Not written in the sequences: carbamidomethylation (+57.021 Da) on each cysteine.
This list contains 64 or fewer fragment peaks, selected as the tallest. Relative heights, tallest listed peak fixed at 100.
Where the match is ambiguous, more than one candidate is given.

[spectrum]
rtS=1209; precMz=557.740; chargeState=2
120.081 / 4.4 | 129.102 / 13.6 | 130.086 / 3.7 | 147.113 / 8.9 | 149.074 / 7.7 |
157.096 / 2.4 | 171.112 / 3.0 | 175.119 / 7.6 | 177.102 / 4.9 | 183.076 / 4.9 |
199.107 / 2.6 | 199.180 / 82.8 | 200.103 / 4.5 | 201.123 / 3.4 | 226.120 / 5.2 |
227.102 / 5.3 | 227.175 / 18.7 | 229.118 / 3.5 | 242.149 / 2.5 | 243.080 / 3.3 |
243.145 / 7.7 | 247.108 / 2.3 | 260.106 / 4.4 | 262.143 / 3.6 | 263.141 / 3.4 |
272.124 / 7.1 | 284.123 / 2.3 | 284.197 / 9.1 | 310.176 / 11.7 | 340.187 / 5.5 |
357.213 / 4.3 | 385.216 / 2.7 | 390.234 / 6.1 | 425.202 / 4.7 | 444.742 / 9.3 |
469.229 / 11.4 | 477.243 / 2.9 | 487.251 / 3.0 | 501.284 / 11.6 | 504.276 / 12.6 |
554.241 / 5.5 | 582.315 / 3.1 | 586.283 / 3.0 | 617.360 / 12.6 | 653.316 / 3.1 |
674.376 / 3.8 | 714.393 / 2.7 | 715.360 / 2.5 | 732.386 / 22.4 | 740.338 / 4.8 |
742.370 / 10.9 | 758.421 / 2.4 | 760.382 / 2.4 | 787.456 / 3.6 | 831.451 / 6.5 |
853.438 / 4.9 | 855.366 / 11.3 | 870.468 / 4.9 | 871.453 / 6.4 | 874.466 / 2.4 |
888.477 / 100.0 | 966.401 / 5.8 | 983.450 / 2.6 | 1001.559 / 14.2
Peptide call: MQDSVEDYK
How sure: highly likely
Molecular formula: C46H71N11O19S
Calculated monoisotopic mass: 1113.4648 Da
Share of listed intensity explained: 15%
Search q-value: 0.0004
Source protein: KRT4 protein (KRT4, A4IFP2)
Position in protein: 226-234
Taxon: Bos taurus
Neutral mass: 1113.465 Da
Specificity: one end was not made by the enzyme
Annotation: 129.102: y1-H2O, 310.176: y2, 855.366: y7, 147.113: y1, 966.401: y8-NH3, 554.241: y4, 740.338: y6, 425.202: y3, 260.106: b2, 130.086: y1-NH3, 243.080: b2-NH3, 653.316: y5, 983.450: y8

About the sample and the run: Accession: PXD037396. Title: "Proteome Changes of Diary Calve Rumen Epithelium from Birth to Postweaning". The sample is from Bos taurus. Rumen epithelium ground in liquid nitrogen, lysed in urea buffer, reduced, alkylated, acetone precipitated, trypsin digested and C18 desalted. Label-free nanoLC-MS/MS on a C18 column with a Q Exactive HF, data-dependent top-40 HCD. The sample: strain: Holstein; material: rumen epithelium. Digestion enzyme: trypsin. The instrument in this experiment was Q Exactive HF; ions were fragmented by HCD.